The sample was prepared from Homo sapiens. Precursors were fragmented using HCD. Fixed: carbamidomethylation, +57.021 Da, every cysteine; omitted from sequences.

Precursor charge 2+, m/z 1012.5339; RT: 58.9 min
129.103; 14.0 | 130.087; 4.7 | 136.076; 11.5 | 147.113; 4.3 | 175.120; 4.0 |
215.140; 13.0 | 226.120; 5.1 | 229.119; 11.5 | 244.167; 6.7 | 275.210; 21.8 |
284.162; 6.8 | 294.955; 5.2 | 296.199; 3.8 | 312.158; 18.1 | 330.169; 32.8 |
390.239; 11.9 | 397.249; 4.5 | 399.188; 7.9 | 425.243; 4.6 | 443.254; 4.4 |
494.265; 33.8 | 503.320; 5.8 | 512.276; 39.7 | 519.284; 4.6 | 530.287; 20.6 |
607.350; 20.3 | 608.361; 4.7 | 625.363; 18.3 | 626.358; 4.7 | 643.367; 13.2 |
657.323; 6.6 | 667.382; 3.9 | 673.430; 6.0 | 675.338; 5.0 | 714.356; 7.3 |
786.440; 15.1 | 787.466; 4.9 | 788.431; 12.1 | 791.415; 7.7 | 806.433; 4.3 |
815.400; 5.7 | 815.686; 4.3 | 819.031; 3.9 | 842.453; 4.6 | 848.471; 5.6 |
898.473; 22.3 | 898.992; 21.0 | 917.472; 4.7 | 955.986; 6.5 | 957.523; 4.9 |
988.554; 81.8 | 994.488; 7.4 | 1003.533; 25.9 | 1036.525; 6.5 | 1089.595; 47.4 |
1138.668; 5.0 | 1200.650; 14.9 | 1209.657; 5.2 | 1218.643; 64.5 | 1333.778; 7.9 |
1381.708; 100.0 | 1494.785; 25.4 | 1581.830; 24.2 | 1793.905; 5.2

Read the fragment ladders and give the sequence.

Precursor: m/z 1012.5339; charge: 2+; neutral mass: 2023.053 Da.

Beginning at water plus a proton (19.018), read the y ions from the C-terminus:
y1 147.113: +128.095 = K
y2 275.210: +128.097 = K
y3 390.239: +115.029 = D
y4 503.320: +113.081 = L/I
y6 673.430: +170.110 = possibly A + V, or G + L/I
y(n) 988.554: +315.124 = possibly E + W
y(n) 1089.595: +101.041 = T
y(n) 1218.643: +129.048 = E
y(n) 1381.708: +163.065 = Y
y(n) 1494.785: +113.077 = L/I
y(n) 1581.830: +87.045 = S
How far from the last y ion to MH+? 442.23 = an open gap

b series | from N-terminus | start H+ (1.007):
b2 229.119: +228.112 = possibly D + L/I, or E + V, or M + P
b3 330.169: +101.050 = T
b4 443.254: +113.085 = L/I
b5 530.287: +87.033 = S
b6 643.367: +113.080 = L/I
b7 806.433: +163.066 = Y
b9 1036.525: +230.092 = possibly E + T, or M + V

From these steps alone: <228.112>TLSLYET<315.124><170.110>LDKK. Read L as L or I.

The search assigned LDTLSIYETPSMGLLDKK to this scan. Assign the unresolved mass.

228.112 Da is LD, whose residues add up to 228.111.
315.124 Da is PSM, whose residues add up to 315.125.
170.110 Da is GL, whose residues add up to 170.106.
Calculated mass 2023.055 Da; observed 2023.053 Da.

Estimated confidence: near certain
Peak labels:
* 147.113 = y1
* 275.210 = y2
* 390.239 = y3
* 503.320 = y4
* 673.430 = y6
* 988.554 = y9
* 1089.595 = y10
* 1218.643 = y11
* 1381.708 = y12
* 1494.785 = y13
* 1581.830 = y14
* 791.415 = y14^2+
* 898.473 = y16^2+
* 955.986 = y17^2+
* 229.119 = b2
* 330.169 = b3
* 443.254 = b4
* 530.287 = b5
* 643.367 = b6
* 806.433 = b7
* 1036.525 = b9
* 129.103 = y1-H2O
* 130.087 = y1-NH3
* 1200.650 = y11-H2O
* 312.158 = b3-H2O
* 425.243 = b4-H2O
* 512.276 = b5-H2O
* 625.363 = b6-H2O
* 788.431 = b7-H2O
* 917.472 = b8-H2O
* 1003.533 = p-H2O^2+
* 215.140 = internal-TL
* 136.076 = Imm-Y